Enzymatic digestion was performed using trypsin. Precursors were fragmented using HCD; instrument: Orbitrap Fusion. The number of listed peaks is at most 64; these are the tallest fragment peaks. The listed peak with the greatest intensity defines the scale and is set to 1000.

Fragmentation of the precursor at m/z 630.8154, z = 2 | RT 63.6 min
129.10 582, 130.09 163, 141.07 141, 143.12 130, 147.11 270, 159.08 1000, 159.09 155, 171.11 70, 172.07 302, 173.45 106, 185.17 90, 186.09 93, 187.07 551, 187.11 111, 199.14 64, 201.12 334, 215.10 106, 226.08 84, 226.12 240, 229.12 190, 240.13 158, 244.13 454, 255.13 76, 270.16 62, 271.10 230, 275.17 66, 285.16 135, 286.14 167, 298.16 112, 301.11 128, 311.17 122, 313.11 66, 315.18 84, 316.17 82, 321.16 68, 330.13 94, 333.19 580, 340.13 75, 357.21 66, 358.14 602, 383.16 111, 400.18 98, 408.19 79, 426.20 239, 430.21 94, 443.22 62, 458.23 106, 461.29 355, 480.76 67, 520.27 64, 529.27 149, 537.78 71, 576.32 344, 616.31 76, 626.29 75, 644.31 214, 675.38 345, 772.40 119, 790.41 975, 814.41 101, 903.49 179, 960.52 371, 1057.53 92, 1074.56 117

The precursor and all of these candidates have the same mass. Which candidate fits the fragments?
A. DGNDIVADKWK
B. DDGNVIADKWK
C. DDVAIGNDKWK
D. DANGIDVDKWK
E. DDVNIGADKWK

Option D, DANGIDVDKWK. Compare the matched b and y ions: 4 for A, 4 for B, 5 for C, 14 for D and 5 for E.

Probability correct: 99%
Marked peaks:
159.08,a2
790.41,y6
358.14,b4
129.10,y1-H2O
333.19,y2
187.07,b2
244.13,internal-DK
960.52,y8
461.29,y3
675.38,y5
576.32,y4
201.12,internal-ID-CO
172.07,internal-NG
147.11,y1
229.12,internal-ID
903.49,y7
286.14,internal-GID
130.09,y1-NH3
159.09,imm(W)
529.27,y9-NH3(2+)
285.16,internal-NGI
143.12,internal-GI-CO
301.11,b3
772.40,y6-H2O
1074.56,y9
187.11,internal-DV-CO
215.10,internal-DV
458.23,internal-DVDK
400.18,internal-NGID
330.13,internal-DVD
430.21,internal-DKW
186.09,internal-AN
1057.53,y9-NH3
315.18,y2-H2O
316.17,y2-NH3
340.13,b4-H2O
537.78,y9(2+)
171.11,internal-GI
480.76,y8(2+)